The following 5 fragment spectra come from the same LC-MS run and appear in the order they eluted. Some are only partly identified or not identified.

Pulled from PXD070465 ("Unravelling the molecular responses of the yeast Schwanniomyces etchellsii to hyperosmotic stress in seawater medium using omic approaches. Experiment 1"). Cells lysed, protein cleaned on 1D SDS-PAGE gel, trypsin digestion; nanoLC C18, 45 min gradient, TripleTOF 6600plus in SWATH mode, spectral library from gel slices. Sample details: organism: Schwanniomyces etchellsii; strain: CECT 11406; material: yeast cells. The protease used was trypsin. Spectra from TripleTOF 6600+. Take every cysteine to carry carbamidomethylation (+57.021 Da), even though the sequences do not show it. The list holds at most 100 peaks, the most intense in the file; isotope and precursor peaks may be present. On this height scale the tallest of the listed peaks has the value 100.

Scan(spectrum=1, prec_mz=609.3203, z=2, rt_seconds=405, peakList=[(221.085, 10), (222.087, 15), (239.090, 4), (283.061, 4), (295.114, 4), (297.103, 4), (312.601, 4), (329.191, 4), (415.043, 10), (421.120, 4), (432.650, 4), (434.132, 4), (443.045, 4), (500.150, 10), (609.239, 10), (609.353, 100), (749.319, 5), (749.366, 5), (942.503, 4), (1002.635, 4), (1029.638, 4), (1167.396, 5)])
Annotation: none
Shortlist: unknown
Measured neutral mass: 1216.626 Da

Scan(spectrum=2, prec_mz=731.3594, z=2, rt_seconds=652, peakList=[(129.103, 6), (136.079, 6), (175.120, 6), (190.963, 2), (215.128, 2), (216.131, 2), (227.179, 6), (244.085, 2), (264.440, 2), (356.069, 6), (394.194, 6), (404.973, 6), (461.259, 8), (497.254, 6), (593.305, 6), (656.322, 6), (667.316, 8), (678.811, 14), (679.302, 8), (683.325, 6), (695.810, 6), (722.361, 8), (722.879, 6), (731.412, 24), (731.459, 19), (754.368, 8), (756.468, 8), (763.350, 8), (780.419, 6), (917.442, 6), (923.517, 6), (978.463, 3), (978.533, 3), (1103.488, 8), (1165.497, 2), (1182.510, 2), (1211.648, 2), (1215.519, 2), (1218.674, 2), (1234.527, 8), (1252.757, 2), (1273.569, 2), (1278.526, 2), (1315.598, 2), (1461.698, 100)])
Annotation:
175.120: y1
497.254: y4
683.325: y6
754.368: y7
917.442: y8
1103.488: y9
1234.527: y10
667.316: y11(2+)
1315.598: y11-H2O
722.361: parent-H2O(2+)
136.079: Imm-Y
Shortlist:
#1 KVMWYAADNAHR [strong, 90%]
Modifications: none | Formula: C65H96N20O17S | Measured neutral mass: 1460.704 Da | Stretches of unproven order: A7-D8, N9-H11

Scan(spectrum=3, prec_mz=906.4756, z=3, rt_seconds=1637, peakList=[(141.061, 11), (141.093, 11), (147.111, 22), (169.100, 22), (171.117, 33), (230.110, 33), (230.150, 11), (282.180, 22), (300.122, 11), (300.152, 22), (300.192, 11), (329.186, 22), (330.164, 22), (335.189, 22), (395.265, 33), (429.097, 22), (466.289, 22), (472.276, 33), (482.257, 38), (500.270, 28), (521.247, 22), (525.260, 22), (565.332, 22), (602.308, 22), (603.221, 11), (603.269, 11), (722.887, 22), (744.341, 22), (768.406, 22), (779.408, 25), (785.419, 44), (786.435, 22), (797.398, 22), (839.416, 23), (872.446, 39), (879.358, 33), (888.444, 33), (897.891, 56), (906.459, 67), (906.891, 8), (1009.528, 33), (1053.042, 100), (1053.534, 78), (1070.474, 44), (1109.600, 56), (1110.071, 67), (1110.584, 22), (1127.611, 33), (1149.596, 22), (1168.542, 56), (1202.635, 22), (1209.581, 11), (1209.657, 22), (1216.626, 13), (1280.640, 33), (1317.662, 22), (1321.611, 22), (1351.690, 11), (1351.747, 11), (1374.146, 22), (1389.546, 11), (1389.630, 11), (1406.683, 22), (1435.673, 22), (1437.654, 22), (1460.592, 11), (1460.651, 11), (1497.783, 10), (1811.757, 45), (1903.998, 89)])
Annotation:
1202.635: y10
1903.998: y17
1009.528: y18(2+)
1053.042: y19(2+)
1109.600: y20(2+)
1209.657: y22(2+)
171.117: b2
300.152: b3
500.270: b5
779.408: y13-H2O(2+)
482.257: b5-H2O
797.398: b8-NH3
1497.783: b15-H2O
472.276: a5
329.186: internal VQT
Shortlist:
#1 VAESLLSNGGITPFEVQTLNKDQTR [strong, 90%]
Modifications: none | Formula: C117H193N33O41 | Measured neutral mass: 2716.405 Da | Stretches of unproven order: V1-A2, S4-L5, G9-E15, V16-R25

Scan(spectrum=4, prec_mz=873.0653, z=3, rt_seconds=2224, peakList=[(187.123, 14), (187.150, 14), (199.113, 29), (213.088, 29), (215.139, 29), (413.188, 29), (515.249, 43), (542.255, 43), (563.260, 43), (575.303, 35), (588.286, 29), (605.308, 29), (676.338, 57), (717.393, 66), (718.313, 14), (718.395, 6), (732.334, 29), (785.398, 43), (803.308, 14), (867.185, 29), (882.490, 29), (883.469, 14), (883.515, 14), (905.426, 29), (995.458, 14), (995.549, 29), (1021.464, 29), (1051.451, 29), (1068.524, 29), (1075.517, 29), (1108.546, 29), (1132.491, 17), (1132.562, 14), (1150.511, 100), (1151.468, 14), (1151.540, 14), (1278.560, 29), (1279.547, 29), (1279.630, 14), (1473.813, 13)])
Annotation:
563.260: y4
676.338: y5
1021.464: y8
1150.511: y9
1278.560: y10
1132.491: y9-H2O
718.313: b6-H2O
Shortlist:
#1 LYNDVMFDDLLQEDETIQMER [strong, 90%]
Modifications: none | Formula: C112H173N27O41S2 | Measured neutral mass: 2616.174 Da | Stretches of unproven order: L1-L11, D14-T16, Q18-R21

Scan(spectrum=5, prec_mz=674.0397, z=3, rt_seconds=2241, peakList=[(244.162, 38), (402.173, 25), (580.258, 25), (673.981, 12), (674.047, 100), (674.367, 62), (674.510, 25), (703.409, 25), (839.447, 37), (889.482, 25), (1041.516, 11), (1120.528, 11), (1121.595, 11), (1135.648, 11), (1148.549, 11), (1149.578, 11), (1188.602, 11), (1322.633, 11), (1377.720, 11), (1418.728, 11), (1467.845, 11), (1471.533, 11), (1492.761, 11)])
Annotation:
244.162: y2
703.409: y12(2+)
402.173: b3
839.447: b14(2+)
Shortlist:
#1 (ac)-MDLVNHLPDRLLFAVPK [weak, 55%]
#2 other [weak, 45%]
Measured neutral mass: 2019.097 Da